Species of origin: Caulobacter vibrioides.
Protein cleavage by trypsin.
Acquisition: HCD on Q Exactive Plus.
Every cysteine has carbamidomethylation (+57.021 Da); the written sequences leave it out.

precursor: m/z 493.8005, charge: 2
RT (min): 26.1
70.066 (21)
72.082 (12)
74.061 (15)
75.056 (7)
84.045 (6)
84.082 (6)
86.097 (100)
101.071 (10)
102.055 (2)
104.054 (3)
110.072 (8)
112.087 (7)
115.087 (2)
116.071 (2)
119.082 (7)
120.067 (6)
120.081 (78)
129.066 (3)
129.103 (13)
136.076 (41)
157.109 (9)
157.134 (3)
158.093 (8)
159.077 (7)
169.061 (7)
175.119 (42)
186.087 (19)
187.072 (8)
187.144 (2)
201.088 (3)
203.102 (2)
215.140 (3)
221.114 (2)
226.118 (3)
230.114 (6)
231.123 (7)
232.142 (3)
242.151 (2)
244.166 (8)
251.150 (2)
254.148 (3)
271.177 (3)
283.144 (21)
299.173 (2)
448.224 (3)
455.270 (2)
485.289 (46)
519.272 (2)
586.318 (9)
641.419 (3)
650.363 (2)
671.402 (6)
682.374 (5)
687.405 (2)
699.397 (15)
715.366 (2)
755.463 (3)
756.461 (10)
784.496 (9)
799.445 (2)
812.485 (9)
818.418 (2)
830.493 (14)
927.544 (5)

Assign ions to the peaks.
{"y1": 175.119, "y8": 830.493, "b5": 455.270, "b6": 586.318, "b7": 699.397, "b8": 812.485, "y1-H2O": 157.109, "y1-NH3": 158.093, "y2-NH3": 271.177, "b7-NH3": 682.374, "a7": 671.402, "prec-NH3²⁺": 485.289, "int. AVA": 242.151, "int. GAVA": 299.173, "V immonium": 72.082, "L/I immonium": 86.097, "M immonium": 104.054, "R-NH3 immonium": 112.087}

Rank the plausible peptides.
RGAVAMLIR
Posterior probability: 95%